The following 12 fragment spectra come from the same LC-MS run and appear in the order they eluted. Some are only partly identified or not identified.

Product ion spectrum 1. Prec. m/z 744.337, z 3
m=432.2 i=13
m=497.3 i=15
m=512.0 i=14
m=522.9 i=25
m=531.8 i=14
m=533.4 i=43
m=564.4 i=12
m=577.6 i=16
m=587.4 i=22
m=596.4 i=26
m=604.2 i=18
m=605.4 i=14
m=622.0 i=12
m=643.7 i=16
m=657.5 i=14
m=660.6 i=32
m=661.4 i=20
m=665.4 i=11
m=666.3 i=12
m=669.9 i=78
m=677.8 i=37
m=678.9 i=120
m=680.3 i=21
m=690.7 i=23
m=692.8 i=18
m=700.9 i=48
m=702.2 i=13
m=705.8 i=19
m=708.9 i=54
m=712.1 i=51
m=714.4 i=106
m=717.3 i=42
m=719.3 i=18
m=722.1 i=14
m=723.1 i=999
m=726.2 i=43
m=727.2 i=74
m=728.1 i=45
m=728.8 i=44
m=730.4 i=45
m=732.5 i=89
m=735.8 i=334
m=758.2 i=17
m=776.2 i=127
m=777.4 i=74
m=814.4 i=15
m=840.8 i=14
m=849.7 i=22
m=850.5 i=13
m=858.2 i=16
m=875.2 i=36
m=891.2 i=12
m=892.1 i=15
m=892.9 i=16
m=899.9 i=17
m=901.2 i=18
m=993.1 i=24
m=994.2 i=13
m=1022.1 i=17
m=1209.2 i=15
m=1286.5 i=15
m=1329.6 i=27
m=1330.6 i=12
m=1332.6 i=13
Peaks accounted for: no ion series assigned
Call: no peptide assigned

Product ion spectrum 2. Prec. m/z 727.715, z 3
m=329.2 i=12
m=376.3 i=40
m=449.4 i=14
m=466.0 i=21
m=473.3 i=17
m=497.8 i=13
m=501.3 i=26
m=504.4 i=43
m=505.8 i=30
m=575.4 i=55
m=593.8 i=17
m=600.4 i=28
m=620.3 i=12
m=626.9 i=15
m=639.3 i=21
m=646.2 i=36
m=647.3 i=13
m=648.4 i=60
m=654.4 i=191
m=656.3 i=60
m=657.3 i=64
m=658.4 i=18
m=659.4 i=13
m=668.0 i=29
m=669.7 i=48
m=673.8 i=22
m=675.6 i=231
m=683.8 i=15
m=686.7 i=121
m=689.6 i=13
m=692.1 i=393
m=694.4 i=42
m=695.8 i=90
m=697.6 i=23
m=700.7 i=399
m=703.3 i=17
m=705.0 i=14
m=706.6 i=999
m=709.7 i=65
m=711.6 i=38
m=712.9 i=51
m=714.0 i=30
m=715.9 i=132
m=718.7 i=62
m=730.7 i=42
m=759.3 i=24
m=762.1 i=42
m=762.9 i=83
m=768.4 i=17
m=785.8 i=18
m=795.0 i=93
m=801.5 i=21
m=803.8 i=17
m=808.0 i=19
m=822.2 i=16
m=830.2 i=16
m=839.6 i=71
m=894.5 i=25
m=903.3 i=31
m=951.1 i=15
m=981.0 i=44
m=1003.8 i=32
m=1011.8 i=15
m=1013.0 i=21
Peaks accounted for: no ion series assigned
Call: not identified

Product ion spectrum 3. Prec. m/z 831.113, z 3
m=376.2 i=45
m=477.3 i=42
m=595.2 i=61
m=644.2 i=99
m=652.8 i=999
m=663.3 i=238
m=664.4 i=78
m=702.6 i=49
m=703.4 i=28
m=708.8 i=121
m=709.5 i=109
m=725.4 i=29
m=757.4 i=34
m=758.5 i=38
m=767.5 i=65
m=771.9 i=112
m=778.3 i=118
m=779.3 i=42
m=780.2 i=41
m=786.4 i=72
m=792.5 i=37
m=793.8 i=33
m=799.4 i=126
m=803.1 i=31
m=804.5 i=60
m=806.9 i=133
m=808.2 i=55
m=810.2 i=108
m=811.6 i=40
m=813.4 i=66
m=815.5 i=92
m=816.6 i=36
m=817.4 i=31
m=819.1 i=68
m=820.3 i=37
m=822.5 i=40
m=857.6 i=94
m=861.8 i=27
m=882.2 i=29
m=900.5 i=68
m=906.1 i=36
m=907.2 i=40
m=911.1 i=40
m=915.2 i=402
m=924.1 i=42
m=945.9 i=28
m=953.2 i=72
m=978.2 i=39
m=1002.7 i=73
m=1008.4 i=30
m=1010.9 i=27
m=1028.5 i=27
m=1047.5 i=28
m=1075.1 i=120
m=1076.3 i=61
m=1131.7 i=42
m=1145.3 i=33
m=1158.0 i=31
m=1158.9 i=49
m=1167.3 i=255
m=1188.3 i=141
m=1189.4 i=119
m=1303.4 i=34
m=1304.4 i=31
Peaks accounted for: no ion series assigned
Call: unidentified

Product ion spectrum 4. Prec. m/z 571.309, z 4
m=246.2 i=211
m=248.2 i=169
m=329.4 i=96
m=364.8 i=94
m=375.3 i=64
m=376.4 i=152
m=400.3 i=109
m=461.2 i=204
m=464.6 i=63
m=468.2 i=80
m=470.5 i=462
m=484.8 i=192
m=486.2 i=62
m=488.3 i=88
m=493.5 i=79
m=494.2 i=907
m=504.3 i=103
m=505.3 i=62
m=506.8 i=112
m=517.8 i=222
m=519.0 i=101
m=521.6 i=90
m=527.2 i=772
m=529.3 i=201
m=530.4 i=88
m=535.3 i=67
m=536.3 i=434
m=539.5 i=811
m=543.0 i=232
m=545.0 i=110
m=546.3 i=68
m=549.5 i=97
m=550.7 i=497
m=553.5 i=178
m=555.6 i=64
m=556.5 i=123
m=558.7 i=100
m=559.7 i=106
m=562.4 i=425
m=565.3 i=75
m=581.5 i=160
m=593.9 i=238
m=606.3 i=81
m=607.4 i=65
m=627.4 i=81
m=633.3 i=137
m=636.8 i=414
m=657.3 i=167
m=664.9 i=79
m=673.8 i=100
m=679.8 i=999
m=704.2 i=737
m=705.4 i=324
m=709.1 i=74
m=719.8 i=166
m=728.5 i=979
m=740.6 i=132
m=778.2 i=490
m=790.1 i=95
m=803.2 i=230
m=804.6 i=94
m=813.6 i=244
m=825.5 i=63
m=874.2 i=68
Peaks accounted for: no ion series assigned
Call: no reliable match

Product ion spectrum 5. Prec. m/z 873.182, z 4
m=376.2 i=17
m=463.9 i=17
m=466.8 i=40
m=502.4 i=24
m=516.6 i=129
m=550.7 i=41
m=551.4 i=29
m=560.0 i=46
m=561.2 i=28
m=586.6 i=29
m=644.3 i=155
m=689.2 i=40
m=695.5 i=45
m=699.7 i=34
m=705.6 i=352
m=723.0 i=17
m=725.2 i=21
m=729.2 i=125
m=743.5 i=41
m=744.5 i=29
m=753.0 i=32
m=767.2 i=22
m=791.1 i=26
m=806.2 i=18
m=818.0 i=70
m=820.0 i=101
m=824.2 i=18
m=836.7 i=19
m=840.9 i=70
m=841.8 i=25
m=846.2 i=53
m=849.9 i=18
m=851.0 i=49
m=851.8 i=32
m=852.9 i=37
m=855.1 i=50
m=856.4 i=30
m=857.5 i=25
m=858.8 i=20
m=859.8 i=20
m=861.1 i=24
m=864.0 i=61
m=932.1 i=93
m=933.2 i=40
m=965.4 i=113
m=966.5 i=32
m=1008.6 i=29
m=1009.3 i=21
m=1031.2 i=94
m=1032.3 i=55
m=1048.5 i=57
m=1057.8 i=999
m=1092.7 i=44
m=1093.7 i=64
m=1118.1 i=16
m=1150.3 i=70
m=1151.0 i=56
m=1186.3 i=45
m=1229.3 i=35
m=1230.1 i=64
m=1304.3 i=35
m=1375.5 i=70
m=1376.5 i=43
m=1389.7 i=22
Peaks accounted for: no ion series assigned
Call: unidentified

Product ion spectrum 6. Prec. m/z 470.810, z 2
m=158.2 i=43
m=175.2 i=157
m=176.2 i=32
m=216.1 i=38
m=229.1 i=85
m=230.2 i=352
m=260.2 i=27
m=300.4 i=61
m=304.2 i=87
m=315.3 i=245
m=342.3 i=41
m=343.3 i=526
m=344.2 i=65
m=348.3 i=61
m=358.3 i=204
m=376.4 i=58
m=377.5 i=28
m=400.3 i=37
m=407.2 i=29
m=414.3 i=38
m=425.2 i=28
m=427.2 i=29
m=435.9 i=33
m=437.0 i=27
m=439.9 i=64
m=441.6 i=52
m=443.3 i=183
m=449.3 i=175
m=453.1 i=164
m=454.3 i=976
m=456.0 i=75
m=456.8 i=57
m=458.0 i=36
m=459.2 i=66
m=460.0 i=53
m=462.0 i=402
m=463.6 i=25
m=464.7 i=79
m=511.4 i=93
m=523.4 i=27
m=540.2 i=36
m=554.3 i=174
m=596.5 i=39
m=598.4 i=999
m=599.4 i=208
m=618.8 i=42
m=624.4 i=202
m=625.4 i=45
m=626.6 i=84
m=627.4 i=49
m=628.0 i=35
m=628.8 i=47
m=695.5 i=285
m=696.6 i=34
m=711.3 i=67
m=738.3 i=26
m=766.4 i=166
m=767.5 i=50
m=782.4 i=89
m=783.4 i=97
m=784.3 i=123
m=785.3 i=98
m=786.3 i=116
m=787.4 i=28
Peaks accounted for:
- 175.2: y1 +R
- 598.4: y6
- 343.3: b1 +(+229.16)-L
- 511.4: b3 +PA
- 624.4: b4 +L
- 695.5: b5 +A
- 766.4: b6 +A
- 229.1: y2-NH3
- 315.3: a1
- 462.0: parent-H2O²⁺
- 599.4: y6 isotope
- 625.4: b4 isotope
- 696.6: b5 isotope
- 767.5: b6 isotope
Call: (+229.16)-LPALAAR [75%]

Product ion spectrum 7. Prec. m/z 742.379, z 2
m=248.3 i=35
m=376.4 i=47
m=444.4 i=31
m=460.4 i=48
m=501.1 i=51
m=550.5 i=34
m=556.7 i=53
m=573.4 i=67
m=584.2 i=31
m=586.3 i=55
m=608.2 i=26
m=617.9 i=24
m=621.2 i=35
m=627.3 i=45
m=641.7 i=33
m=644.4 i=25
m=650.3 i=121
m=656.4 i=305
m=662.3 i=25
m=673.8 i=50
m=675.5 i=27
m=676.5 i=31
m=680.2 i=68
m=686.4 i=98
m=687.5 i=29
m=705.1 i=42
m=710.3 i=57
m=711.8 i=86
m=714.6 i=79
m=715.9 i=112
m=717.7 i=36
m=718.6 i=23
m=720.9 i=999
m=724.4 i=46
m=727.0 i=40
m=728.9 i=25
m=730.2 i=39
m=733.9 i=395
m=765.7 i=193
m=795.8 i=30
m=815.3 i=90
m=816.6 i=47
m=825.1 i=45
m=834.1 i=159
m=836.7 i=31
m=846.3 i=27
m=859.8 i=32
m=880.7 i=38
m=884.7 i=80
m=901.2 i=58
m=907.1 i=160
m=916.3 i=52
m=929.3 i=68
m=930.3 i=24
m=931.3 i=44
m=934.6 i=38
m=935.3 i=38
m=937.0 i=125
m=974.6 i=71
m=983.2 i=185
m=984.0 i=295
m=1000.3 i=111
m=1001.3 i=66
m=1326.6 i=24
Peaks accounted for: no ion series assigned
Call: no reliable match

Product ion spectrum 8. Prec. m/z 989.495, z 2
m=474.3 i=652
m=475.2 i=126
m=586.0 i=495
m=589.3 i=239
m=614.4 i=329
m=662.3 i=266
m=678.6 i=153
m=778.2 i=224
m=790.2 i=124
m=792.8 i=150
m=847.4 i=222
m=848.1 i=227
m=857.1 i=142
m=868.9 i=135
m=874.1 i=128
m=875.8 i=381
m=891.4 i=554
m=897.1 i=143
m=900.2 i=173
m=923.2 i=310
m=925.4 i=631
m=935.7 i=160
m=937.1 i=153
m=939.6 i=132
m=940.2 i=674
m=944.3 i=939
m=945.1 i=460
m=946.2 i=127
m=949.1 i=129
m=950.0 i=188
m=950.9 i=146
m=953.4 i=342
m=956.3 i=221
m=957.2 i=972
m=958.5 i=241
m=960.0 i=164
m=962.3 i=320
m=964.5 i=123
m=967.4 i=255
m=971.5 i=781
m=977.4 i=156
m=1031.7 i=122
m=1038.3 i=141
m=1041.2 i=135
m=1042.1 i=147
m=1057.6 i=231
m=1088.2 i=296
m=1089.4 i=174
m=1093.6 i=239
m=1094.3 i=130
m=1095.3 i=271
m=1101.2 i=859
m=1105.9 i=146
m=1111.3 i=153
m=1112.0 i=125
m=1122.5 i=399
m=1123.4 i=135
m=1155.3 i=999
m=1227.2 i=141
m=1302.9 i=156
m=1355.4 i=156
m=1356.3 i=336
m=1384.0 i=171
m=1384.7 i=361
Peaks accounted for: no ion series assigned
Call: unidentified

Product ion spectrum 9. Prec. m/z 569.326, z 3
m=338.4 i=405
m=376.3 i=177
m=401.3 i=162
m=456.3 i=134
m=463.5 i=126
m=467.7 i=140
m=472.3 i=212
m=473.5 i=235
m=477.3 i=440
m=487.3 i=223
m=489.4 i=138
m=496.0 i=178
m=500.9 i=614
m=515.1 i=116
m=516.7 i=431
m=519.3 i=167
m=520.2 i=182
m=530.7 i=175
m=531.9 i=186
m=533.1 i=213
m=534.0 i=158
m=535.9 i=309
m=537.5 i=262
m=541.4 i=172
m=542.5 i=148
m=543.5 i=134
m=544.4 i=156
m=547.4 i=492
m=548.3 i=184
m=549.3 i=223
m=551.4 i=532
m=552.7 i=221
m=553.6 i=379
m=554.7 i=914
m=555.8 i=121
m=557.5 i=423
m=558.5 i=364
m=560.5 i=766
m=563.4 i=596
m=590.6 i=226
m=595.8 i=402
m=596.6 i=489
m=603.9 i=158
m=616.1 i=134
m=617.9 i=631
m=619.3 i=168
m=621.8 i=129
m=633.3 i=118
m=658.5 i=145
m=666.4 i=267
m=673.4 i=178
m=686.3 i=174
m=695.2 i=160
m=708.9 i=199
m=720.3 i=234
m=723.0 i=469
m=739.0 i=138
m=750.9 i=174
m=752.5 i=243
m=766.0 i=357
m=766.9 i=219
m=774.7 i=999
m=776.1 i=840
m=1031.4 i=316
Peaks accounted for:
- 472.3: y4
- 619.3: y5 +F
- 720.3: y6 +T
- 467.7: y8²⁺ +TL
- 1031.4: y9 +P
- 516.7: y9²⁺
- 673.4: y12²⁺ +TGR
- 519.3: b3 +(+229.16)-MTG
- 338.4: b4²⁺ +R
- 544.4: b8²⁺
- 617.9: b9²⁺ +F
- 666.4: b10²⁺ +P
- 723.0: b11²⁺ +I
- 563.4: parent-H2O³⁺
Call: (+229.16)-MTGRPTLTFPISR [90%]
Molecular formula: C73[13C]4H129N20[15N]O20S; Theoretical neutral mass: 1704.9548 Da; Explained intensity: 23%; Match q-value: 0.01; Stretches of unproven order: T2-G3, T6-L7, S12-R13

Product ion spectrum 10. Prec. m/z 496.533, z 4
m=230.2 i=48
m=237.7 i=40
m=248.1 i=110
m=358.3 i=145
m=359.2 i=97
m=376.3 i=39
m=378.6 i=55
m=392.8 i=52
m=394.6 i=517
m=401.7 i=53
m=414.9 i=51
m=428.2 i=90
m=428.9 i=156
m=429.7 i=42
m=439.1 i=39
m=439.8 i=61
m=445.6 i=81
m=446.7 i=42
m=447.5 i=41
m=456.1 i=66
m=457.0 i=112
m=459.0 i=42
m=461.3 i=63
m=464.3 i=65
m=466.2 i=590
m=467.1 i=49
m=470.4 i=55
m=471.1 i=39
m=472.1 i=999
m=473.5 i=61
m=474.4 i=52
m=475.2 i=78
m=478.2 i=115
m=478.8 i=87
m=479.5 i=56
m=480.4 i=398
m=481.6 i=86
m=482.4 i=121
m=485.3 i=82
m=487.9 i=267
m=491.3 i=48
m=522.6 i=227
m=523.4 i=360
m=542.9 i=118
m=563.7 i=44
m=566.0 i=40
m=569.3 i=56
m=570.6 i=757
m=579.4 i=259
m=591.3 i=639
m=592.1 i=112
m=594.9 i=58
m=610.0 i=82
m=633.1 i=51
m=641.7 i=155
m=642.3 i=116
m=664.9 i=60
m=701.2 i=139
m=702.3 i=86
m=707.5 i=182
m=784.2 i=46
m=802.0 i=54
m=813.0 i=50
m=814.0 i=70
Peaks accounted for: no ion series assigned
Call: unidentified

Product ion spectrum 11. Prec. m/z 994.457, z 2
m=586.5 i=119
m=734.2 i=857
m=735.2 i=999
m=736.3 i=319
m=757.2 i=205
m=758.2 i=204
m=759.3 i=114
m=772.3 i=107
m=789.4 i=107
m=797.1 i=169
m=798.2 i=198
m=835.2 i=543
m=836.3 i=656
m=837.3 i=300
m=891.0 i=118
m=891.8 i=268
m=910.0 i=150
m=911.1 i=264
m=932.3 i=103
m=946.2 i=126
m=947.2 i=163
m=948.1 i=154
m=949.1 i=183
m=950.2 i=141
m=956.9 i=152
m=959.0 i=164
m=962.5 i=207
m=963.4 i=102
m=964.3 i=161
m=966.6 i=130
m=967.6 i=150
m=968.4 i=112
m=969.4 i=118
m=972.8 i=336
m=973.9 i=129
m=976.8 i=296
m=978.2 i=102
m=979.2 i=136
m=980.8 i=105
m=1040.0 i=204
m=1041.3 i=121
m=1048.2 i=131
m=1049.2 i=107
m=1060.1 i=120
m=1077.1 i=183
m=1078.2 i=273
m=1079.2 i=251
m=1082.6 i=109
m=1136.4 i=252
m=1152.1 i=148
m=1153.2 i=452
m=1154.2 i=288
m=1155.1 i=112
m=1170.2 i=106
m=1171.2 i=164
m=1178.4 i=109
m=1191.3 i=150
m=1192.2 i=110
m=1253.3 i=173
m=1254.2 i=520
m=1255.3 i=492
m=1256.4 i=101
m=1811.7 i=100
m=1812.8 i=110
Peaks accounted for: no ion series assigned
Call: none found

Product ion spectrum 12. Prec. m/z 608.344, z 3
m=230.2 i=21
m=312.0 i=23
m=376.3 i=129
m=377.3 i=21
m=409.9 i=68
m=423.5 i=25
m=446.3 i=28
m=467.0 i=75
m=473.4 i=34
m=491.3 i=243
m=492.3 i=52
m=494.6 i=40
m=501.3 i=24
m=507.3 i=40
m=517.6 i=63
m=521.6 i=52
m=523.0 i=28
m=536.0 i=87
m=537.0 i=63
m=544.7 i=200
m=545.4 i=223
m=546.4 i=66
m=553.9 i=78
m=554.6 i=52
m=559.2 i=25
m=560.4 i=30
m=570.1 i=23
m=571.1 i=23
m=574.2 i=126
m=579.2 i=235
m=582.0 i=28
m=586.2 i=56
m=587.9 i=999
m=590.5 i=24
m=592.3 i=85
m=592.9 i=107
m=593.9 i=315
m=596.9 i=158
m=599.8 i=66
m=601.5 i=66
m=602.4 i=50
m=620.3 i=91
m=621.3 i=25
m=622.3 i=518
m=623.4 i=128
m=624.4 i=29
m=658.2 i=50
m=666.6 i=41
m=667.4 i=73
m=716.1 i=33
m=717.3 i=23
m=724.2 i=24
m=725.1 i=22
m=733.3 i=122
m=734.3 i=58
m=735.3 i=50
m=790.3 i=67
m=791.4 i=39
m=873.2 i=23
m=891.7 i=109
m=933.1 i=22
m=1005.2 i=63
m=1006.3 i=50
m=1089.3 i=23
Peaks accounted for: no ion series assigned
Call: no peptide assigned

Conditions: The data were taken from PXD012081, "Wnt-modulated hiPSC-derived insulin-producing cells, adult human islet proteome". Organism of origin: Homo sapiens. The sample: run type: fraction series; material: hiPSC-derived pancreatic endocrine cells and adult pancreatic islets (mixed in TMT pool); extract: basic pH reversed-phase peptide fraction. enzyme=trypsin. Instrument: Orbitrap Fusion (fragmentation by CID). Fragment masses are of low resolution, good to about 0.5 m/z.